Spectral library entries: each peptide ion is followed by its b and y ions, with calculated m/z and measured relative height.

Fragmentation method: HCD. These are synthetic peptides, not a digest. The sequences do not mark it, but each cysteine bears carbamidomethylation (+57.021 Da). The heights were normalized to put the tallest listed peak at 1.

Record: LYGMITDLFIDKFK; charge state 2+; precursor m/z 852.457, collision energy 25
714.3838/1.000 [y_12^2]
1126.6143/0.923 [y_9]
1239.6984/0.524 [y_10]
795.9155/0.436 [y_13^2]
334.1761/0.394 [b_3]
465.2166/0.364 [b_4]
1427.7603/0.354 [y_12]
910.5397/0.352 [y_7]
1025.5667/0.269 [y_8]
797.4556/0.224 [y_6]
578.3007/0.214 [b_5]
794.3753/0.206 [b_7]
277.1547/0.192 [b_2]
422.2762/0.182 [y_3]
294.1812/0.127 [y_2]
537.3031/0.127 [y_4]
650.3872/0.120 [y_5]
685.8730/0.084 [y_11^2]
147.1128/0.077 [y_1]
1054.5278/0.073 [b_9]
1282.6388/0.072 [b_11]
1370.7389/0.068 [y_11]
907.4594/0.066 [b_8]
620.3528/0.063 [y_10^2]
1557.8021/0.055 [b_13]
679.3484/0.024 [b_6]
1410.7338/0.024 [b_12]
779.4047/0.019 [b_13^2]

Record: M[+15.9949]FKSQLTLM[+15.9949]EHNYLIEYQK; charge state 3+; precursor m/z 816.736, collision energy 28
1013.5012/1.000 [y_16^2]
1005.9868/0.599 [b_16^2]
941.4655/0.544 [b_15^2]
438.2347/0.500 [y_3]
884.9235/0.452 [b_14^2]
1077.5486/0.448 [y_17^2]
828.3815/0.413 [b_13^2]
567.2773/0.408 [y_4]
849.4138/0.376 [y_13^2]
295.1111/0.329 [b_2]
147.1128/0.323 [y_1]
798.8900/0.306 [y_12^2]
604.3090/0.277 [y_9^2]
751.3807/0.274 [b_6]
905.9558/0.252 [y_14^2]
1070.5516/0.251 [y_8]
275.1714/0.230 [y_2]
742.3480/0.227 [y_11^2]
746.8498/0.206 [b_12^2]
852.4284/0.193 [b_7]
1151.5477/0.180 [b_18^2]
689.8283/0.180 [b_11^2]
680.3614/0.168 [y_5]
423.2061/0.132 [b_3]

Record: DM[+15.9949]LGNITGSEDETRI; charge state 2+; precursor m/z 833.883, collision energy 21
1007.4640/1.000 [y_9]
906.4163/0.611 [y_8]
660.3021/0.608 [b_6]
263.0696/0.409 [b_2]
702.8519/0.274 [y_13^2]
768.3358/0.229 [b_14^2]
761.3498/0.226 [b_7]
376.1537/0.211 [b_3]
547.2181/0.208 [b_5]
1291.6124/0.184 [y_12]
1120.5481/0.179 [y_10]
849.3948/0.135 [y_7]
433.1751/0.128 [b_4]
762.3629/0.122 [y_6]
633.3203/0.117 [y_5]
1234.5909/0.110 [y_11]
389.2507/0.095 [y_3]
288.2030/0.083 [y_2]
1404.6965/0.062 [y_13]
518.2933/0.060 [y_4]
776.3696/0.047 [y_14^2]
818.3713/0.039 [b_8]
905.4033/0.027 [b_9]
1034.4459/0.023 [b_10]
1149.4729/0.018 [b_11]
1278.5154/0.015 [b_12]
646.3099/0.012 [y_12^2]
1379.5631/0.006 [b_13]

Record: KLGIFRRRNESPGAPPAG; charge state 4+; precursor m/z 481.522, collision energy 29
528.3024/1.000 [b_14^3]
560.6533/0.068 [b_15^3]
791.9499/0.039 [b_14^2]
616.6832/0.028 [b_17^3]
504.6233/0.021 [b_13^3]
244.1292/0.019 [y_3]
341.1819/0.018 [y_4]
593.0042/0.008 [b_16^3]
756.4313/0.006 [b_13^2]
147.0764/0.004 [y_2]
424.2545/0.002 [b_10^3]
526.7596/0.002 [y_11^2]
453.2652/0.002 [b_11^3]

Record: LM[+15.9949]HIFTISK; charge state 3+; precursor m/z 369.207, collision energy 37
234.1448/1.000 [y_2]
398.1856/0.592 [b_3]
147.1128/0.389 [y_1]
347.2289/0.149 [y_3]
448.2766/0.147 [y_4]
595.3450/0.076 [y_5]
261.1267/0.067 [b_2]
511.2697/0.061 [b_4]
708.4291/0.044 [y_6]
423.2476/0.035 [y_7^2]
199.5965/0.021 [b_3^2]
658.3381/0.011 [b_5]
298.1761/0.004 [y_5^2]

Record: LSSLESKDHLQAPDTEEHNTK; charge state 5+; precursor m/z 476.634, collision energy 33
535.7411/1.000 [y_9^2]
588.2833/0.666 [y_15^3]
201.1234/0.569 [b_2]
628.3049/0.475 [y_5]
499.2623/0.425 [y_4]
147.1128/0.406 [y_1]
429.7012/0.389 [y_7^2]
617.2940/0.380 [y_16^3]
571.2596/0.336 [y_10^2]
660.3082/0.269 [y_17^3]
1070.4749/0.267 [y_9]
362.2034/0.262 [y_3]
381.1755/0.201 [y_10^3]
973.4221/0.176 [y_8]
858.3952/0.173 [y_7]
757.3475/0.160 [y_6]
250.1348/0.134 [y_4^2]
698.0029/0.134 [y_18^3]
248.1605/0.129 [y_2]
487.2147/0.098 [y_8^2]
357.4965/0.082 [y_9^3]
288.1554/0.081 [b_3]
314.6561/0.078 [y_5^2]
1141.5120/0.065 [y_10]
461.5564/0.063 [y_12^3]
379.1774/0.059 [y_6^2]
925.4374/0.055 [y_16^2]
325.1456/0.036 [y_8^3]

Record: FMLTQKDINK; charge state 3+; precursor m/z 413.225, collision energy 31
147.1128/1.000 [y_1]
846.4680/0.803 [y_7]
617.3617/0.697 [y_5]
423.7376/0.603 [y_7^2]
261.1557/0.547 [y_2]
745.4203/0.405 [y_6]
489.2599/0.395 [b_8^2]
489.2667/0.395 [y_4]
480.2797/0.352 [y_8^2]
374.2398/0.297 [y_3]
279.1162/0.292 [b_2]
621.3065/0.264 [b_5]
545.7999/0.263 [y_9^2]
546.2813/0.110 [b_9^2]
959.5520/0.095 [y_8]

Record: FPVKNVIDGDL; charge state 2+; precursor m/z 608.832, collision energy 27
543.2849/1.000 [b_10^2]
535.2980/0.736 [y_10^2]
798.4872/0.553 [b_7]
1085.5626/0.463 [b_10]
685.4032/0.319 [b_6]
132.1019/0.316 [y_1]
913.5142/0.299 [b_8]
972.5360/0.292 [y_9]
247.1288/0.273 [y_2]
419.1772/0.197 [y_4]
970.5356/0.183 [b_9]
457.2607/0.180 [b_8^2]
245.1284/0.177 [b_2]
873.4677/0.152 [y_8]
1069.5887/0.150 [y_10]
532.2613/0.095 [y_5]
304.1503/0.092 [y_3]
586.3348/0.073 [b_5]
344.1969/0.070 [b_3]
472.2918/0.062 [b_4]
485.7715/0.040 [b_9^2]
399.7473/0.032 [b_7^2]
343.2052/0.023 [b_6^2]
745.3727/0.019 [y_7]